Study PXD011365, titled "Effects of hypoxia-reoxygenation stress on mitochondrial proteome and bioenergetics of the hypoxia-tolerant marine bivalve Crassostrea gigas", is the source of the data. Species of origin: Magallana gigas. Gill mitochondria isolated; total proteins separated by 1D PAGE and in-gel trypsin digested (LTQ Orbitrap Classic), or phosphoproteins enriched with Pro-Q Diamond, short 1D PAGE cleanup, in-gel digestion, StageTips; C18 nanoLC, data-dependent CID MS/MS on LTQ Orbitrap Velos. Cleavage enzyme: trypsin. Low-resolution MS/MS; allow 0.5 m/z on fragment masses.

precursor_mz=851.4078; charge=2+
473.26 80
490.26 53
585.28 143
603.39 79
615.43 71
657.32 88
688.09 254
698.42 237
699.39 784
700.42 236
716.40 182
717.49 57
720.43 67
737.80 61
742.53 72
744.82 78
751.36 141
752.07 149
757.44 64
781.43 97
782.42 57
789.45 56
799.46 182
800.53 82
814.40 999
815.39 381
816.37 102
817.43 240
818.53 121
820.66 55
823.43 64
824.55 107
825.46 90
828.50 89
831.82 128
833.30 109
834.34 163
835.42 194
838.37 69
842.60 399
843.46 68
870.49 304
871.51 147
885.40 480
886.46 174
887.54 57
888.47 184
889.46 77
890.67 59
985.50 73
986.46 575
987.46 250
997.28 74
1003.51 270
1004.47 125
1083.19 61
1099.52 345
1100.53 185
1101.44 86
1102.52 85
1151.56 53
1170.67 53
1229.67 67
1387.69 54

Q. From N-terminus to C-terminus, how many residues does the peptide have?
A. The peptide is 16 residues long.

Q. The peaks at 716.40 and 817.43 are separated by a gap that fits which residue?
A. Between the peaks lies a gap of 101.03, matching threonine (T), for which the residue mass is 101.05.

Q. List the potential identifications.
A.
1. TVC(+57.02)EILTADPEGGPSR (confident)

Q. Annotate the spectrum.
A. 473.26 y5, 699.39 y7, 814.40 y8, 885.40 y9, 986.46 y10, 1099.52 y11, 751.36 y14++, 490.26 b4, 603.39 b5, 716.40 b6, 817.43 b7, 888.47 b8, 1003.51 b9, 1229.67 b11, 698.42 b6-H2O, 799.46 b7-H2O, 870.49 b8-H2O, 985.50 b9-H2O, 789.45 a7, 585.28 b5-H2O or y6-NH3, 842.60 p-H2O++, 700.42 y7 isotope, 717.49 b6 isotope, 800.53 b7-H2O isotope, 815.39 y8 isotope, 818.53 b7 isotope, 871.51 b8-H2O isotope, 886.46 y9 isotope, 889.46 b8 isotope, 987.46 y10 isotope, 1004.47 b9 isotope